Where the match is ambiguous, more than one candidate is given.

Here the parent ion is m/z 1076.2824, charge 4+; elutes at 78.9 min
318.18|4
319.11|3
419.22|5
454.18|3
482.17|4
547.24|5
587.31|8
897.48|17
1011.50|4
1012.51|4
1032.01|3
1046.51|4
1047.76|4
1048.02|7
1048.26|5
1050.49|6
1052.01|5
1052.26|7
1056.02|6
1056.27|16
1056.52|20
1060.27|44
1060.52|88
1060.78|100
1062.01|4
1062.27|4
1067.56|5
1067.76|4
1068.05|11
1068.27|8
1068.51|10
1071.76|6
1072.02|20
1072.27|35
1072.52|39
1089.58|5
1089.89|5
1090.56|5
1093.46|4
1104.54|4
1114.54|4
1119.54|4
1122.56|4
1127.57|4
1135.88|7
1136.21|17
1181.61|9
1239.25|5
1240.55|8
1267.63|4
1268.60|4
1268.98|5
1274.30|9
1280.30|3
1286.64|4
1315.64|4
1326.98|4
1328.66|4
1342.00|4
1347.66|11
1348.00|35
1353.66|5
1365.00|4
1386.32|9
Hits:
1) NM[Oxidation]GYYDYISPRFMTLLGHSRPIWYVGRDPAAAPATGNK - 85%
Modifications: oxidation on M2; Molecular formula: C195H289N53O54S2; Calculated mass: 4301.0939 Da; Mass error: +1.5 ppm; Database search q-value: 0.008; Source protein: 2-oxoglutarate dehydrogenase-like, mitochondrial (Ogdhl, E9Q7L0); Observed mass: 4301.100 Da
Marked peaks: y(3) at 318.18; b(3) at 319.11; y(4) at 419.22; a(4) at 454.18; b(4) at 482.17; y(6) at 587.31; y(10) at 897.48; y(11) at 1012.51; prec-NH3^4+ at 1072.02; prec-NH3^4+ M+1 at 1072.27; prec-NH3^4+ M+2 at 1072.52; y(30)^3+ at 1089.58; b(28)^3+ at 1135.88; b(28)^3+ M+1 at 1136.21; y(32)^3+ at 1181.61; y(35)^3+ at 1328.66; y(36)^3+ at 1347.66; b(36)^3+ at 1348.00

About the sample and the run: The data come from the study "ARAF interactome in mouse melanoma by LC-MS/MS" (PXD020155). Taxonomy: Mus musculus. Sample conditions: strain: NRAS-mutated mouse melanoma cells; material: cultured melanoma cells; medium: HAM F-12 with 10% fetal bovine serum; extract: anti-ARAF immunoprecipitation, on-bead tryptic digest. Peptides were generated by digestion with trypsin. Fragmentation: HCD; instrument: Q Exactive HF-X.